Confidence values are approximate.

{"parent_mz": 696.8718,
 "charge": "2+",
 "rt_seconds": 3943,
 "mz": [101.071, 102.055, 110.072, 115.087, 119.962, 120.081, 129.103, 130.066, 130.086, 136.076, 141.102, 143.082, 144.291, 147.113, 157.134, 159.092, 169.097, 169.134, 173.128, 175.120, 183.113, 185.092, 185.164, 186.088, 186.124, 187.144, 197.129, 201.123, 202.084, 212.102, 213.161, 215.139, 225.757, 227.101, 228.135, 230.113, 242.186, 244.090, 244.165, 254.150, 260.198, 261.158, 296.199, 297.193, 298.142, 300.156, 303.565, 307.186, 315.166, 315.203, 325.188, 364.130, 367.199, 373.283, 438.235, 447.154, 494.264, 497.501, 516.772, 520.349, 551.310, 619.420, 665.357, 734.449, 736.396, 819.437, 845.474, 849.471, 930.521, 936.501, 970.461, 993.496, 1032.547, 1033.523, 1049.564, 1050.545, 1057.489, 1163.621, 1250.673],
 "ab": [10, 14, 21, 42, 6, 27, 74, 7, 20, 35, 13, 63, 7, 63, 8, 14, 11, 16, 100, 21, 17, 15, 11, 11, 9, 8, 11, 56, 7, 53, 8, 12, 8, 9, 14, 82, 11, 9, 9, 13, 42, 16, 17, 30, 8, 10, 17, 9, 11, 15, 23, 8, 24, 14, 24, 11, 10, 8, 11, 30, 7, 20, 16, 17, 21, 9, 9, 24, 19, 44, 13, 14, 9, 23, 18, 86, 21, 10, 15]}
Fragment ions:
y1 +K: 147.113
y2 +L: 260.198
y3 +I: 373.283
y4 +F: 520.349
y5 +V: 619.420
y6 +D: 734.449
y7 +N(deam): 849.471
y8 +S: 936.501
y9 +N: 1050.545
y10 +L: 1163.621
y11 +S: 1250.673
b2 +AA: 143.082
b3 +S: 230.113
y1-H2O: 129.103
y1-NH3: 130.086
y2-H2O: 242.186
y9-H2O: 1032.547
y9-NH3: 1033.523
y9-H2O^2+: 516.772
b3-H2O: 212.102
b4-H2O: 325.188
a2: 115.087
int. SL-CO: 173.128
int. SL-H2O: 183.113
int. SL: 201.123
int. NS: 202.084
int. LN: 228.135
int. FI: 261.158
int. SLN: 315.166
Imm-F: 120.081
Putative IDs: {"AASLNSN(deam)DVFILK": "99%"}
PTMs: deamidation on N7
Formula: C62H101N15O21
Precursor mass error: -0.4 ppm
Share of listed intensity explained: 61%
Cleavages seen: 11 of 12
Precursor neutral mass: 1391.729 Da
Order taken from the database: none

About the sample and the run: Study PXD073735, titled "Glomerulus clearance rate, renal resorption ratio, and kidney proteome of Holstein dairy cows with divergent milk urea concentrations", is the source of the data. The sample was taken from Bos taurus. Conditions of this sample: strain: German Holstein; material: kidney cortex and medulla; medium: total mixed ration, 15% crude protein. Enzyme used for proteolysis: trypsin. Acquisition was done on Q Exactive HF.